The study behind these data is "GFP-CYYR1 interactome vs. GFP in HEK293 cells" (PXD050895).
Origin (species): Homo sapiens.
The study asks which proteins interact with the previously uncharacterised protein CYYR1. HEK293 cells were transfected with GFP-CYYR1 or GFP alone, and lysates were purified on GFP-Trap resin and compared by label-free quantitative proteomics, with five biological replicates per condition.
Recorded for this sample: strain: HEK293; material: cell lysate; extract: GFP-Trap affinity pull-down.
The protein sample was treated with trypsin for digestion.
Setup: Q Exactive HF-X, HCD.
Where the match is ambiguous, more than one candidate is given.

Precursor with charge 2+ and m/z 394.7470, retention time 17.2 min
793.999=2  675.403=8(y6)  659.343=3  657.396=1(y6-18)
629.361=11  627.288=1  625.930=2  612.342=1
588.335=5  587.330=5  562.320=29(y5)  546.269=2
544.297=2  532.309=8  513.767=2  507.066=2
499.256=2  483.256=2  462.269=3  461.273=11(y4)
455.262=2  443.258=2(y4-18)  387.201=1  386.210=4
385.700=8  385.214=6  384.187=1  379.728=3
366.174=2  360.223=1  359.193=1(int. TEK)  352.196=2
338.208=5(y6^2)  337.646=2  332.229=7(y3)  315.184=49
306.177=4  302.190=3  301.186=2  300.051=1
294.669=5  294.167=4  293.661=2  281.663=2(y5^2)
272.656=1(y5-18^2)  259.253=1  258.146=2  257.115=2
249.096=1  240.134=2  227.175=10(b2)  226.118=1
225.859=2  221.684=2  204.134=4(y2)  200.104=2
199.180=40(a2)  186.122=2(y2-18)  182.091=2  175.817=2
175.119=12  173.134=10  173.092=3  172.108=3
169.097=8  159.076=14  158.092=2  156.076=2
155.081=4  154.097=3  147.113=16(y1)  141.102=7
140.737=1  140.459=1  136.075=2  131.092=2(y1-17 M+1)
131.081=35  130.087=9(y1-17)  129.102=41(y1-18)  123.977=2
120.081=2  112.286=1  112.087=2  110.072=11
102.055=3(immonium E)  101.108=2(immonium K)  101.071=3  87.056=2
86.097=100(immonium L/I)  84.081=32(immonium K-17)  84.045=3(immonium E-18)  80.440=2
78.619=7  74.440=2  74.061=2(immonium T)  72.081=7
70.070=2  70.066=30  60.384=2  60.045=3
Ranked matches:
- LLTEKGK (confidence 99%)
Mods: none
Formula: C35H65N9O11
Calculated mass: 787.4804 Da
Error: -1.1 ppm
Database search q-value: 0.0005
Taxon: Homo sapiens
Residues whose order the peaks leave open: none